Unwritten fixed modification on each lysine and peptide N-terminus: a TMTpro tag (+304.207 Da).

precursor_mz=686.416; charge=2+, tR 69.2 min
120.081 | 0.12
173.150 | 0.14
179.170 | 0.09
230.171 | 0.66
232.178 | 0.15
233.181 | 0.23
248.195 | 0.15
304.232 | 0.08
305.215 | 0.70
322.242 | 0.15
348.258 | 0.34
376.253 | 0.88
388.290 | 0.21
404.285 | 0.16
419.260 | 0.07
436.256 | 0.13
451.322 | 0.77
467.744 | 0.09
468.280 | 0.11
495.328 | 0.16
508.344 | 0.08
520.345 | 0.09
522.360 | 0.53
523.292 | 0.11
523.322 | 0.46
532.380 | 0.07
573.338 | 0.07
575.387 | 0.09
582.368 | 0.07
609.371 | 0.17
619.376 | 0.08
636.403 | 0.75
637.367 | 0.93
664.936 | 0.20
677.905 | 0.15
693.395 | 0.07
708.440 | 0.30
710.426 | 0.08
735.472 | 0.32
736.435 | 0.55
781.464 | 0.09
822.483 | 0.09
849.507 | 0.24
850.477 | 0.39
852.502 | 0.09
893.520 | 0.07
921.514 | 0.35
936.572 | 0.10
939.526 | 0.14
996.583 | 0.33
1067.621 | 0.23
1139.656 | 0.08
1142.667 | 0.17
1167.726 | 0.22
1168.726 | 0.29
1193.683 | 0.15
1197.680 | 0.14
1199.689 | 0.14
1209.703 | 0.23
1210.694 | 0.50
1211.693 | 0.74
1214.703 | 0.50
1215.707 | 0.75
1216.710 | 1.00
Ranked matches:
* AFNVNAK - 0.99
Mods: only the fixed ones
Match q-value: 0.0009
Precursor neutral mass: 1370.817 Da
Residues the ladder does not order: none
Assigned peaks:
ion	m/z
Imm-F	120.081
intact tag	305.215
a1	348.258
b1	376.253
y1	451.322
a2	495.328
y2	522.360
b2	523.322
a3	609.371
y3-NH3	619.376
y3	636.403
b3	637.367
precursor-NH3++	677.905
a4	708.440
y4	735.472
b4	736.435
a5	822.483
y5	849.507
b5	850.477
a6	893.520
b6	921.514
y6	996.583

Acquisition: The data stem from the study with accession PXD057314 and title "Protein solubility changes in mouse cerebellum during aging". Organism(s): Mus musculus. The study examines how protein solubility in mouse cerebellum changes with age, profiling soluble and insoluble (insolubilome) tissue fractions. Samples were pooled in one 18-plex TMT set, and each run is one basic pH reverse phase fraction of that pooled mix. The enzyme used for digestion was trypsin. These are HCD spectra acquired on Orbitrap Exploris 480.